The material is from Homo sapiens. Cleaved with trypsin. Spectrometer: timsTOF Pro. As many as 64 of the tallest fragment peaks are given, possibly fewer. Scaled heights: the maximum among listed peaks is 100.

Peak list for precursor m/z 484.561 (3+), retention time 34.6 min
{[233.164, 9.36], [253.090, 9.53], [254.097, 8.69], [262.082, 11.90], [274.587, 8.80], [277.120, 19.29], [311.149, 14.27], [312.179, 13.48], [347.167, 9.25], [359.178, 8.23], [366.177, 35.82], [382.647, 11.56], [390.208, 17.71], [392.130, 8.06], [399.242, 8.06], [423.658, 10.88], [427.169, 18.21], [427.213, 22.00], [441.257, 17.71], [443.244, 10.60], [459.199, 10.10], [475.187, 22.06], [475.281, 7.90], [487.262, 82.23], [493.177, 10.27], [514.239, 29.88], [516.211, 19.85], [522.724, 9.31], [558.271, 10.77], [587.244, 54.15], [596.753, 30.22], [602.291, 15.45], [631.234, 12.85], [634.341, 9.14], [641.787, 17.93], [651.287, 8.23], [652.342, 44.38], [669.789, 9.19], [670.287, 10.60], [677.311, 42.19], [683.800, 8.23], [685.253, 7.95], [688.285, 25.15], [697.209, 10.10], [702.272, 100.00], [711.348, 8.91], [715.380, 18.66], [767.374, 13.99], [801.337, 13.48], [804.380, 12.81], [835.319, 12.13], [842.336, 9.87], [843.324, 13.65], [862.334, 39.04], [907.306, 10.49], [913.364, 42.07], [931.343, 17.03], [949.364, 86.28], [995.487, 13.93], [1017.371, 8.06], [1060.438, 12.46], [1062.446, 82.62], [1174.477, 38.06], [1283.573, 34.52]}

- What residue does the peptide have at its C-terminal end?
  That is arginine (R).

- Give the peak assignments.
  312.179 (y2), 427.213 (y3), 514.239 (y4), 688.285 (y5), 862.334 (y6), 949.364 (y7), 475.187 (y7²⁺), 1062.446 (y8), 669.789 (y10²⁺), 390.208 (b3), 931.343 (y7-H2O), 522.724 (y8-H2O²⁺), 1174.477 (y9-NH3), 587.244 (y9-H2O²⁺), 233.164 (a2), 670.287 (y10²⁺ iso1)

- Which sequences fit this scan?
  1. IFEISC(+71.04)C(+71.04)SDHR, probability 90%

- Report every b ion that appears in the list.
  b3.

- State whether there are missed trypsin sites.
  No missed sites.

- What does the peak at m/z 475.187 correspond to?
  The ion y7²⁺ accounts for m/z 475.187: the last 7 residues (SCCSDHR), charge 2+.